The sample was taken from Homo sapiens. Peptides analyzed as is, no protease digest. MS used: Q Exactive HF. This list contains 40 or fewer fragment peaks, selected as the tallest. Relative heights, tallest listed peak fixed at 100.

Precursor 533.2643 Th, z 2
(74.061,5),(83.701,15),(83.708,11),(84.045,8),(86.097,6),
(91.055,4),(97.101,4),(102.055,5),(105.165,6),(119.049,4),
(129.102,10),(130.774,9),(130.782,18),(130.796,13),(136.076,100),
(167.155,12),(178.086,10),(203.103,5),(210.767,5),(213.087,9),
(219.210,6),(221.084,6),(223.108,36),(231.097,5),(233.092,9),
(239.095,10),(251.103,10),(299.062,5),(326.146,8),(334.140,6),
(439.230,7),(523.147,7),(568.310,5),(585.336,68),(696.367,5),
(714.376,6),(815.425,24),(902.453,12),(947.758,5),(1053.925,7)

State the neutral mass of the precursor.
(m/z − 1.00728) × 2 = 1064.514 Da.

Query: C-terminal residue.
It is lysine (K).

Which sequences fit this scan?
YSTEPNNLK
Posterior probability: 0.99
Not ruled out: none

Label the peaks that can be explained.
74.061 imm. T; 84.045 imm. E-18; 86.097 imm. L/I; 102.055 imm. E; 129.102 y1-18; 136.076 imm. Y; 203.103 internal TE-28; 213.087 internal TE-18; 223.108 a2; 231.097 internal TE; 233.092 b2-18; 251.103 b2; 326.146 internal PNN; 334.140 b3-18; 439.230 internal PNNL; 568.310 y5-17; 585.336 y5; 696.367 y6-18; 714.376 y6; 815.425 y7; 902.453 y8

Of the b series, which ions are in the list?
b2.

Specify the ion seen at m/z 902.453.
Peak at m/z 902.453, assigned y8: the last 8 residues (STEPNNLK), charge 1+.

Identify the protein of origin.
Large ribosomal subunit protein eL28 (RPL28, P46779), residues 25 to 33.